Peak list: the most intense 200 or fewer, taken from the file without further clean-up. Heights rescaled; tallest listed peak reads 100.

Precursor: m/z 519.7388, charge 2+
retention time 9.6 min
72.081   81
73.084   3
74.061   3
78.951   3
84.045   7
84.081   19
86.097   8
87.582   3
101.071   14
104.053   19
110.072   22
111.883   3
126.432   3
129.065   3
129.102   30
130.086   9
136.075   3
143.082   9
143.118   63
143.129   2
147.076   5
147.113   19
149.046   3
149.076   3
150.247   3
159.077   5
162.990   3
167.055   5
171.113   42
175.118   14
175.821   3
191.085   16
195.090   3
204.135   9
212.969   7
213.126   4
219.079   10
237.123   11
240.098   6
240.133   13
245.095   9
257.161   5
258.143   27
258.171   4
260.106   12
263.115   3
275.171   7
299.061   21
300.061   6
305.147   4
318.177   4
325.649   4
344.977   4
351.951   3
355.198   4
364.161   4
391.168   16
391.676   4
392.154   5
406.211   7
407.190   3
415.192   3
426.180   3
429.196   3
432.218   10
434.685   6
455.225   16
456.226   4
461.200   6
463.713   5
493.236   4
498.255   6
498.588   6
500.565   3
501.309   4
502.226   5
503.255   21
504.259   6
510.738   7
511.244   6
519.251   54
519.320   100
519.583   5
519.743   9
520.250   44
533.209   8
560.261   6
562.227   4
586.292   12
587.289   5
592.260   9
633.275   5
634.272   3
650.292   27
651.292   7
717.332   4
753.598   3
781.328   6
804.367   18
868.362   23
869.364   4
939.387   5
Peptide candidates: {"VASMM(ox)ANNGK": "99%"}
Elemental formula: C40H71N13O15S2; Matched intensity: 49%; Bond coverage: 9 of 9; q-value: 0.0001; Organism: Bos taurus; Residues the ladder does not order: none
Annotation: 147.113 y1; 204.135 y2; 318.177 y3; 432.218 y4; 503.255 y5; 650.292 y6; 325.649 y6++; 781.328 y7; 391.168 y7++; 868.362 y8; 434.685 y8++; 939.387 y9; 171.113 b2; 258.143 b3; 129.102 y1-H2O; 130.086 y1-NH3; 415.192 y4-NH3; 586.292 y6-CH4SO; 717.332 y7-CH4SO; 804.367 y8-CH4SO; 461.200 y9-H2O++; 240.133 b3-H2O; 143.118 a2; 510.738 precursor-H2O++; 159.077 internal AS; 191.085 internal SM-CO; 219.079 internal SM; 72.081 immonium V; 84.081 immonium K-NH3; 104.053 immonium M; 73.084 immonium V isotope; 504.259 y5 isotope; 511.244 precursor-H2O++ isotope; 651.292 y6 isotope; 869.364 y8 isotope

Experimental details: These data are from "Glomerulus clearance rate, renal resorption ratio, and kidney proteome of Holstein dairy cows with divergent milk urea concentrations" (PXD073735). Source species: Bos taurus. Sample conditions: strain: German Holstein; material: kidney cortex and medulla; medium: total mixed ration, 15% crude protein. Protease: trypsin. The instrument in this experiment was Q Exactive HF.